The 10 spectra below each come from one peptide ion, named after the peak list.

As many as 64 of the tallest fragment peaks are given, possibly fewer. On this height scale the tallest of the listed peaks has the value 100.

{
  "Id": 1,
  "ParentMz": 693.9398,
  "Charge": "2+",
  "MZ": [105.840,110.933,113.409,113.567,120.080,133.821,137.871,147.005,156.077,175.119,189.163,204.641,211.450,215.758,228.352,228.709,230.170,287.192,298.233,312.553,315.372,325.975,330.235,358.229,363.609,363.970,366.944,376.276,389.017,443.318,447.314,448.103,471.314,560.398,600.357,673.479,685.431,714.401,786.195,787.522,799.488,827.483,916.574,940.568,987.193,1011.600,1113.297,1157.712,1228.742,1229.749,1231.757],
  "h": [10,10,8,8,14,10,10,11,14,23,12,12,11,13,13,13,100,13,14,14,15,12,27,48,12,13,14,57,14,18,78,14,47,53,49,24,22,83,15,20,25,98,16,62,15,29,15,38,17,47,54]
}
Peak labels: {"230.170": "whole tag", "287.192": "b1", "330.235": "a2", "358.229": "b2", "376.276": "y1", "443.318": "a3", "447.314": "y2", "471.314": "b3", "560.398": "y3", "600.357": "b4", "673.479": "y4", "685.431": "prec-17(2+)", "714.401": "b5", "787.522": "y5", "799.488": "a6", "827.483": "b6", "916.574": "y6", "940.568": "b7", "1011.600": "b8"}
Top candidate: (tmt)-GAIENLLAK(tmt) (very high, 99%)
PTMs: a TMT 6/10/11-plex tag on the N-terminus and a TMT 6/10/11-plex tag on K9
Precursor error: +0.2 ppm
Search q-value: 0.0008
Organism: Canis lupus
Stretches of unproven order: none

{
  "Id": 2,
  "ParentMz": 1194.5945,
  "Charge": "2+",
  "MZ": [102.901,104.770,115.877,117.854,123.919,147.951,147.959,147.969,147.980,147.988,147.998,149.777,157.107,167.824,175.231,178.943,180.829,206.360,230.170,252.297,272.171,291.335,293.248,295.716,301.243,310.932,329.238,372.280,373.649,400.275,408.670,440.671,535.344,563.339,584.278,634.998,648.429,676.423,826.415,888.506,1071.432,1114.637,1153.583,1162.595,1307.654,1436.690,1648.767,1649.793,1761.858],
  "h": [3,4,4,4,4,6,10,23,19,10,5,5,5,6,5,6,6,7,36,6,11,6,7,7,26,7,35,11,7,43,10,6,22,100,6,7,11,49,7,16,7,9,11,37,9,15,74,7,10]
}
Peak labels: {"157.107": "y1-18", "230.170": "whole tag", "272.171": "y2", "301.243": "a1", "329.238": "b1", "372.280": "a2", "400.275": "b2", "535.344": "a3", "563.339": "b3", "648.429": "a4", "676.423": "b4", "826.415": "y7", "888.506": "b6", "1162.595": "prec-64(2+)", "1436.690": "y13-64", "1648.767": "y15-64", "1761.858": "y16-64"}
Top candidate: (tmt)-VAYIPDEM(ox)AAQQNPSQQPR (high, 90%)
PTMs: a TMT 6/10/11-plex tag on the N-terminus and oxidation on M8
Precursor error: +0.1 ppm
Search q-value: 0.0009
Organism: Canis lupus
Stretches of unproven order: P5-D6, E7-Q12, N13-Q17, P18-R19

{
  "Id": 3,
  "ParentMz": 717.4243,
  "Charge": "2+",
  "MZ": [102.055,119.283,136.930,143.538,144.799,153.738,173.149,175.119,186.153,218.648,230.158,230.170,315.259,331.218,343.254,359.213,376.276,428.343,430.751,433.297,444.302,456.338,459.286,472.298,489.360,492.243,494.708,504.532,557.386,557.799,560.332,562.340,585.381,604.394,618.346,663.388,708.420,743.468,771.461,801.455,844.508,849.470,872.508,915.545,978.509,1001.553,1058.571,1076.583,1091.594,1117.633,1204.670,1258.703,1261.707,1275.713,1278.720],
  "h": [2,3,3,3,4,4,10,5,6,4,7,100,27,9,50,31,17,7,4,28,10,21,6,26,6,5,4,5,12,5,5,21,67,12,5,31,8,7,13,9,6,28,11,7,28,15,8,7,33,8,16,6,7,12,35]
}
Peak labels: {"102.055": "immonium E", "230.170": "whole tag", "315.259": "a1", "343.254": "b1", "376.276": "y1", "428.343": "a2", "433.297": "y2", "456.338": "b2", "557.386": "a3", "562.340": "y3", "585.381": "b3", "663.388": "y4", "708.420": "prec-18(2+)", "743.468": "a4", "771.461": "b4", "844.508": "a5", "849.470": "y5", "872.508": "b5", "978.509": "y6", "1001.553": "b6", "1058.571": "b7", "1091.594": "y7"}
Top candidate: (tmt)-LLEWTEGK(tmt) (very high, 99%)
PTMs: a TMT 6/10/11-plex tag on the N-terminus and a TMT 6/10/11-plex tag on K8
Precursor error: +0.6 ppm
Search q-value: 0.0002
Stretches of unproven order: none

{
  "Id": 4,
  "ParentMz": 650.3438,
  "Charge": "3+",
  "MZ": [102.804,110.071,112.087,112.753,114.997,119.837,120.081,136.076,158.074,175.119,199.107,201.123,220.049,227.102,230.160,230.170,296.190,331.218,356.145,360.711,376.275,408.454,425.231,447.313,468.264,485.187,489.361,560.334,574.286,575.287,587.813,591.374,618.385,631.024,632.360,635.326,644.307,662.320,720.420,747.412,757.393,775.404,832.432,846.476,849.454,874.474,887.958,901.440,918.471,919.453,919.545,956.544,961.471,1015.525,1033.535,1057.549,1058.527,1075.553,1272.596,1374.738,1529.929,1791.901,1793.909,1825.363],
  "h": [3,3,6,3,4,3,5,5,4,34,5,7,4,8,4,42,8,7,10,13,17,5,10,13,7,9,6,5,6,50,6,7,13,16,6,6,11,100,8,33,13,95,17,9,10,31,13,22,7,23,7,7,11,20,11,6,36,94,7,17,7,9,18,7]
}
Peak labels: {"112.087": "immonium R-17", "120.081": "immonium F", "175.119": "y1", "199.107": "internal PE-28", "201.123": "internal SL", "227.102": "internal PE", "230.170": "whole tag", "296.190": "y4(2+)", "331.218": "b1", "356.145": "internal PEE", "360.711": "y5(2+)", "425.231": "y6(2+)", "485.187": "internal PEEE", "575.287": "b3", "587.813": "y9(2+)", "591.374": "y4", "644.307": "b4-18", "662.320": "b4", "720.420": "y5", "747.412": "a5", "757.393": "b5-18", "775.404": "b5", "832.432": "y6-17", "846.476": "a6", "849.454": "y6", "874.474": "b6", "887.958": "b13(2+)", "961.471": "y7-17", "1057.549": "y8-18", "1058.527": "y8-17", "1075.553": "y8", "1374.738": "y11"}
Top candidate: (tmt)-TEDSLVPEEEFLRR (very high, 99%)
PTMs: a TMT 6/10/11-plex tag on the N-terminus
Precursor error: -0.5 ppm
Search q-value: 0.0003
Organism: Canis lupus
Stretches of unproven order: E2-D3, P7-E8, F11-R13

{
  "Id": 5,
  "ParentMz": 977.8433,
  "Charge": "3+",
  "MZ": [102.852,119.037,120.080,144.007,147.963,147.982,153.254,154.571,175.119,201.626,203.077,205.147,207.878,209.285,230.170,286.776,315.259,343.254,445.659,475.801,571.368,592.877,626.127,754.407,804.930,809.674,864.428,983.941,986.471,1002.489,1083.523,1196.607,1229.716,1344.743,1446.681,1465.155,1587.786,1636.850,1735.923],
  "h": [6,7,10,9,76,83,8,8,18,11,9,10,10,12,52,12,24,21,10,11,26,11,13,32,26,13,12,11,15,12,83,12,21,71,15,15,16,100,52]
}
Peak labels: {"120.080": "immonium F", "175.119": "y1", "230.170": "whole tag", "315.259": "a1", "343.254": "b1", "571.368": "b3", "754.407": "b9(2+)", "986.471": "y8", "1083.523": "y9", "1196.607": "y10", "1229.716": "b7", "1344.743": "b8", "1587.786": "y13", "1636.850": "b10", "1735.923": "b11"}
Top candidate: (tmt)-IIDK(tmt)EGDDYEVIPNSNFYVSR (very high, 99%)
PTMs: a TMT 6/10/11-plex tag on the N-terminus and a TMT 6/10/11-plex tag on K4
Precursor error: +0.5 ppm
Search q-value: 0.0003
Organism: Canis lupus
Stretches of unproven order: I2-D3, K4-D7, N14-S20

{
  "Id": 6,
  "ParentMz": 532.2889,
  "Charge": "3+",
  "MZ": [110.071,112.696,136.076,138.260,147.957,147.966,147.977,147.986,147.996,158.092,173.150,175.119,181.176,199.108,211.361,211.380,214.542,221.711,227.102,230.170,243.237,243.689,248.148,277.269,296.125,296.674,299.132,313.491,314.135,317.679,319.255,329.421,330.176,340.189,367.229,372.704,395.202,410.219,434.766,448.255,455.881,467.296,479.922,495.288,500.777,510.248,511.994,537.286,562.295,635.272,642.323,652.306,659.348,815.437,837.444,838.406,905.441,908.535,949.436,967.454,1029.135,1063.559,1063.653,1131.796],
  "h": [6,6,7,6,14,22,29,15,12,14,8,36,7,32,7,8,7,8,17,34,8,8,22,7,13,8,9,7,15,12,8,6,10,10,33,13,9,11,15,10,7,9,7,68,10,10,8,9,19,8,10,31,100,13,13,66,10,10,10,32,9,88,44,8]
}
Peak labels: {"110.071": "immonium H", "158.092": "y1-17", "175.119": "y1", "230.170": "whole tag", "248.148": "b2(2+)", "296.674": "b3(2+)", "330.176": "y6(2+)", "340.189": "b4(2+)", "367.229": "b1", "410.219": "b6-18(2+)", "448.255": "y4", "467.296": "a2", "495.288": "b2", "562.295": "y5", "642.323": "y6-17", "659.348": "y6", "815.437": "y8", "837.444": "b6"}
Top candidate: (tmt)-HQPSTGVPNSSVR (very high, 99%)
PTMs: a TMT 6/10/11-plex tag on the N-terminus
Precursor error: +1.4 ppm
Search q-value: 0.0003
Organism: Canis lupus
Stretches of unproven order: S10-V12

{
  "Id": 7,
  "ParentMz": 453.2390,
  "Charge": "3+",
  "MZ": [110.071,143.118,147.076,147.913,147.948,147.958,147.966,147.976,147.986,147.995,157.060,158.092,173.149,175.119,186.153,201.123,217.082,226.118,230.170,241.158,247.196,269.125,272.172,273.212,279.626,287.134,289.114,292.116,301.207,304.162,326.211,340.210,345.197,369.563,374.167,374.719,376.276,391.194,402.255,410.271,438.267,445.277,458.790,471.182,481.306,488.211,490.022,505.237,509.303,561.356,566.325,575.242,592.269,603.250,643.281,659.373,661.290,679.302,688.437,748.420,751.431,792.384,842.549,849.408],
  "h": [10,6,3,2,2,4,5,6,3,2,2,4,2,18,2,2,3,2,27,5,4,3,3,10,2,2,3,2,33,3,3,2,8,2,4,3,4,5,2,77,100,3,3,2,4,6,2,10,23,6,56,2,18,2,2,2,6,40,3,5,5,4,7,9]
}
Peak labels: {"110.071": "immonium H", "158.092": "y1-17", "175.119": "y1", "201.123": "internal LS", "217.082": "internal SE", "230.170": "whole tag", "273.212": "a1", "287.134": "y2-17", "289.114": "internal SSN", "301.207": "b1", "304.162": "y2", "340.210": "b5(2+)", "374.167": "y3-17", "374.719": "b6-18(2+)", "391.194": "y3", "410.271": "a2", "438.267": "b2", "481.306": "a3", "488.211": "y4-17", "505.237": "y4", "509.303": "b3", "566.325": "b4", "575.242": "y5-17", "592.269": "y5", "661.290": "y6-18", "679.302": "y6", "792.384": "y7", "849.408": "y8"}
Top candidate: (tmt)-AHAGLSSNSER (very high, 99%)
PTMs: a TMT 6/10/11-plex tag on the N-terminus
Precursor error: +0.2 ppm
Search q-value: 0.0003
Organism: Canis lupus
Stretches of unproven order: none

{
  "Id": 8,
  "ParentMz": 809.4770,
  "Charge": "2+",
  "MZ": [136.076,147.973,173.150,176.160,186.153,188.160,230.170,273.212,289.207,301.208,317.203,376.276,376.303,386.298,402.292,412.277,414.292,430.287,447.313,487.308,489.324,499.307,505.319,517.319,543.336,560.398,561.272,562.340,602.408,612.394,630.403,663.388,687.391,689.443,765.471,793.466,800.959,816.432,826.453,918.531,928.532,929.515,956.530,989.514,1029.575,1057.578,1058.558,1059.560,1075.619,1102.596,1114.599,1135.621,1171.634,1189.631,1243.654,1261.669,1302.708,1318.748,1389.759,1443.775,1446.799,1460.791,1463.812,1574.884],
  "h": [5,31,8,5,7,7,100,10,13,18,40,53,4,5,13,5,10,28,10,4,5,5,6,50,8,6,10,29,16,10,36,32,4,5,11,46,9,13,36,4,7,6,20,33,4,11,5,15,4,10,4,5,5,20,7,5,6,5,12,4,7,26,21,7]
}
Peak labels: {"230.170": "whole tag", "273.212": "a1", "301.208": "b1", "376.276": "y1", "386.298": "a2", "414.292": "b2", "430.287": "y2-17", "447.313": "y2", "543.336": "b3", "560.398": "y3", "687.391": "b5", "689.443": "y4", "800.959": "prec-17(2+)", "816.432": "b6", "929.515": "b7", "1058.558": "b8", "1075.619": "y8", "1171.634": "b9"}
Top candidate: (tmt)-AIEGSELELAK(tmt) (very high, 99%)
PTMs: a TMT 6/10/11-plex tag on the N-terminus and a TMT 6/10/11-plex tag on K11
Precursor error: +0.2 ppm
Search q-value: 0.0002
Stretches of unproven order: G4-S5

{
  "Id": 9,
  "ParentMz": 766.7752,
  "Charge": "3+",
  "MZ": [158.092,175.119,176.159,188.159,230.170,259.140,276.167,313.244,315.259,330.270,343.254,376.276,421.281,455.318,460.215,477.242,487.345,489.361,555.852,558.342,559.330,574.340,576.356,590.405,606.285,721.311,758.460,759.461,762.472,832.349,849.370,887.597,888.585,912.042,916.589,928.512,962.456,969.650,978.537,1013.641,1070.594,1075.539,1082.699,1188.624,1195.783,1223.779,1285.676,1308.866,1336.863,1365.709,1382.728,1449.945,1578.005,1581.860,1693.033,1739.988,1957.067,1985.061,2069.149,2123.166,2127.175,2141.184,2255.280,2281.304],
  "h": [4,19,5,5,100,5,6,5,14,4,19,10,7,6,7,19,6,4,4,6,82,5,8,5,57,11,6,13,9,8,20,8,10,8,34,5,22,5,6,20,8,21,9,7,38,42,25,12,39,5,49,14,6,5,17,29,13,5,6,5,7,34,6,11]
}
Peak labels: {"158.092": "y1-17", "175.119": "y1", "230.170": "whole tag", "259.140": "y2-17", "276.167": "y2", "315.259": "a1", "343.254": "b1", "421.281": "internal PPLL", "455.318": "internal K(tmt)P", "460.215": "y4-17", "477.242": "y4", "555.852": "b6(2+)", "559.330": "b3", "574.340": "internal TDK(tmt)", "606.285": "y5", "721.311": "y6", "832.349": "y7-17", "849.370": "y7", "916.589": "b4", "962.456": "y8", "978.537": "y15(2+)", "1013.641": "b5", "1075.539": "y9", "1188.624": "y10", "1195.783": "a7", "1223.779": "b7", "1285.676": "y11", "1308.866": "a8", "1336.863": "b8", "1365.709": "y12-17", "1382.728": "y12", "1449.945": "b9", "1578.005": "b10", "1693.033": "b11", "1739.988": "y13"}
Top candidate: (tmt)-LTDK(tmt)PPLLIQDENSTR (very high, 99%)
PTMs: a TMT 6/10/11-plex tag on the N-terminus and a TMT 6/10/11-plex tag on K4
Precursor error: +1.8 ppm
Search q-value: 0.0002
Stretches of unproven order: T2-D3, N13-S14

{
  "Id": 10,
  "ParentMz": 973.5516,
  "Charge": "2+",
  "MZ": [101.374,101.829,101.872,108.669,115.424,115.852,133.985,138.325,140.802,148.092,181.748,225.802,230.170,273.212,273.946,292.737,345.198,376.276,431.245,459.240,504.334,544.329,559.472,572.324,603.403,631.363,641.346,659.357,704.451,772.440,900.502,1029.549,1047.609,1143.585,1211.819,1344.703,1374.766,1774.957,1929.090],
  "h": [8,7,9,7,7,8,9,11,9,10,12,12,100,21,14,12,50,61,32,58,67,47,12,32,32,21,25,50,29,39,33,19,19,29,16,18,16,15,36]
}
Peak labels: {"230.170": "whole tag", "345.198": "b1", "376.276": "y1", "431.245": "a2", "459.240": "b2", "504.334": "y2", "544.329": "a3", "572.324": "b3", "603.403": "y3", "631.363": "a4", "641.346": "b4-18", "659.357": "b4", "704.451": "y4", "772.440": "b5", "900.502": "b6", "1029.549": "b7", "1143.585": "b8"}
Top candidate: (tmt)-DNLSLQENVTVQK(tmt) (very high, 99%)
PTMs: a TMT 6/10/11-plex tag on the N-terminus and a TMT 6/10/11-plex tag on K13
Precursor error: +0.0 ppm
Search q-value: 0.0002
Organism: Canis lupus
Stretches of unproven order: none

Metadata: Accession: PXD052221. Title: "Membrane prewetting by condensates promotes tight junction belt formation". The sample is from Canis lupus familiaris. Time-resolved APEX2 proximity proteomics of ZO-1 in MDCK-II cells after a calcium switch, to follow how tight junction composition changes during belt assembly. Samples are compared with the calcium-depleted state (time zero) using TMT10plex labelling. Enzyme used for proteolysis: trypsin. Which instrument? Orbitrap Fusion Lumos.